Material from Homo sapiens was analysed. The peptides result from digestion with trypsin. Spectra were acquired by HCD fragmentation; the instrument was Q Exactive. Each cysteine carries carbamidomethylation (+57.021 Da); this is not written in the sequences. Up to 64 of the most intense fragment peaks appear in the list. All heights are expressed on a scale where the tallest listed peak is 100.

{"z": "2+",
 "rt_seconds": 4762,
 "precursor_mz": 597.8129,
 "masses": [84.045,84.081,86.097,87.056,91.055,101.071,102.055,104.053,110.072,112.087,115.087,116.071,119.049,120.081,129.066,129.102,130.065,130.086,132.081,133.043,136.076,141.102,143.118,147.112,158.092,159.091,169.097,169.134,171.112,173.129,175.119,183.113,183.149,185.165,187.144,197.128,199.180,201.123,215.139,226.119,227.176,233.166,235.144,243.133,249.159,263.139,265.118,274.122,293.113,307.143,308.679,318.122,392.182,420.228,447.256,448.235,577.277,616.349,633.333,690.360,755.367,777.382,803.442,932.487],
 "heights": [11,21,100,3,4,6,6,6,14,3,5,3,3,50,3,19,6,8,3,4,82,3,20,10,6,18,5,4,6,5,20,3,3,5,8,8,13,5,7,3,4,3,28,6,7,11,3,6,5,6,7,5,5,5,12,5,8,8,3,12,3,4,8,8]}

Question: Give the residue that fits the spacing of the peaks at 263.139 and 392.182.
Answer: They sit 129.043 apart, and that matches glutamate (E) (residue mass 129.043).

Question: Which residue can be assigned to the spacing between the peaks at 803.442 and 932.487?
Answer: The distance between the peaks is 129.045, which fits the residue mass of glutamate (E), 129.043.

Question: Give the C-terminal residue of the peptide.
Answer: Arginine, R.

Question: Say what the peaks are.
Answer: 175.119 y1 +R, 448.235 y3 +LC, 577.277 y4 +E, 690.360 y5 +L, 803.442 y6 +I, 932.487 y7 +E, 263.139 b2 +VY, 392.182 b3 +E, 158.092 y1-NH3, 318.122 y2-NH3, 235.144 a2, 199.180 int IL-CO, 215.139 int EI-CO, 227.176 int IL, 243.133 int EI, 265.118 int YE-CO, 274.122 int LC, 293.113 int YE, 84.045 Imm-E-H2O, 86.097 Imm-L/I, 102.055 Imm-E, 112.087 Imm-R-NH3, 133.043 Imm-C(cam), 136.076 Imm-Y

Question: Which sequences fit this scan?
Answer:
1) VYEILELCR | 99%

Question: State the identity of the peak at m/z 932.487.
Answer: m/z 932.487 represents y7, namely the last 7 residues (EILELCR), charge 1+.

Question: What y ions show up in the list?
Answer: y1, y3, y4, y5, y6 and y7.

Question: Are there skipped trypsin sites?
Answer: It has none.

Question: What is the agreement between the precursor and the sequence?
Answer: The theoretical m/z is 597.8130, which gives an error of -0.2 ppm.